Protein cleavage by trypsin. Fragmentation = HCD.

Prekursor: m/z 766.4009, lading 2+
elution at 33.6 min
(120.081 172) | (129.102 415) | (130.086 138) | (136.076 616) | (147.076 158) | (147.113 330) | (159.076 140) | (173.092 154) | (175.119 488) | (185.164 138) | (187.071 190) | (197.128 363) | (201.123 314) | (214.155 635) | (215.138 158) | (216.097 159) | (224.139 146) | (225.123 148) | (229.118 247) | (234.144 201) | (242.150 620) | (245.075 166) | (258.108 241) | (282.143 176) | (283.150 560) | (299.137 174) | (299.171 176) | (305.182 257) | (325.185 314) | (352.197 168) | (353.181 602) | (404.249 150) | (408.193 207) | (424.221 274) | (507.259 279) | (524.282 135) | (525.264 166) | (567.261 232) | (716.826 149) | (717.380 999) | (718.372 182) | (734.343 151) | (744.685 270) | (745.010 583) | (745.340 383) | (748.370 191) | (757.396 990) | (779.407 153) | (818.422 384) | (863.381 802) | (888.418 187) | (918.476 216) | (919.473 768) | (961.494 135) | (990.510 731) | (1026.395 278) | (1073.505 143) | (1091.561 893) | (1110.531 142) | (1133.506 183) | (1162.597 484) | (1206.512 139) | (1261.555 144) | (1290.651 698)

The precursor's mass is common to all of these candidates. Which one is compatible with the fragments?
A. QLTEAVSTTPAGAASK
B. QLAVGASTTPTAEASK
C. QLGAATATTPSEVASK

Answer: C

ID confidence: 0.99
Peaks accounted for:
m/z 147.113: y1+
m/z 234.144: y2+
m/z 305.182: y3+
m/z 404.249: y4+
m/z 717.380: y7+
m/z 818.422: y8+
m/z 919.473: y9+
m/z 990.510: y10+
m/z 1091.561: y11+
m/z 1162.597: y12+
m/z 1290.651: y14+
m/z 242.150: b2+
m/z 299.171: b3+
m/z 129.102: y1-H2O+
m/z 130.086: y1-NH3+
m/z 224.139: b2-H2O+
m/z 225.123: b2-NH3+
m/z 282.143: b3-NH3+
m/z 352.197: b4-H2O+
m/z 353.181: b4-NH3+
m/z 424.221: b5-NH3+
m/z 524.282: b6-H2O+
m/z 525.264: b6-NH3+
m/z 1110.531: b12-H2O+
m/z 214.155: a2+
m/z 757.396: parent-H2O++
m/z 159.076: AS internal
m/z 173.092: AT internal
m/z 201.123: EV-CO internal
m/z 229.118: EV internal